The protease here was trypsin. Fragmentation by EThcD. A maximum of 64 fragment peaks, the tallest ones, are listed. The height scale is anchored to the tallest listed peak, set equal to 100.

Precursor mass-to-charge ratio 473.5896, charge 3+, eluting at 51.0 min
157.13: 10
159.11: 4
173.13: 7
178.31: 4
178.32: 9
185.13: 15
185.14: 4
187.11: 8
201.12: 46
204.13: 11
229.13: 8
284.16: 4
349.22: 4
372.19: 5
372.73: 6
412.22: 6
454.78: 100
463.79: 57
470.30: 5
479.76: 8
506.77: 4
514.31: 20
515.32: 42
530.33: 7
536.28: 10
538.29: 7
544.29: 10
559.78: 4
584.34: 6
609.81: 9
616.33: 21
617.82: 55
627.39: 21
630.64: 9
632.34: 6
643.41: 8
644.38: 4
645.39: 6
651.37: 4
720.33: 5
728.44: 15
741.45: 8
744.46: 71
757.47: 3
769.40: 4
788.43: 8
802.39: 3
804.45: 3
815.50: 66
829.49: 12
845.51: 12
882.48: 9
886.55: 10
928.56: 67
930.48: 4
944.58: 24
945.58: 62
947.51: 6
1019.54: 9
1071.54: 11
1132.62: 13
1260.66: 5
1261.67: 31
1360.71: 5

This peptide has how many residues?
Its length is 12 residues.

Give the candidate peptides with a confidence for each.
AIFEPGHLHIER 0.99

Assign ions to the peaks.
ion	m/z
a2	157.13
b2	185.13
c3	349.22
y10³⁺	412.22
y8²⁺	479.76
z9²⁺	536.28
z4	538.29
y9²⁺	544.29
z10²⁺	609.81
y10²⁺	617.82
c6	632.34
z5	651.37
c7	769.40
z6	788.43
y6	804.45
c8	882.48
c9	1019.54
z9	1071.54
c10	1132.62
c11-H	1260.66
c11	1261.67
Probably co-isolated: VTTLNVLGK [z=2] - b2 201.12, y2 204.13, y5 530.33, y6 643.41, b7 741.45, y7 744.46, y8 845.51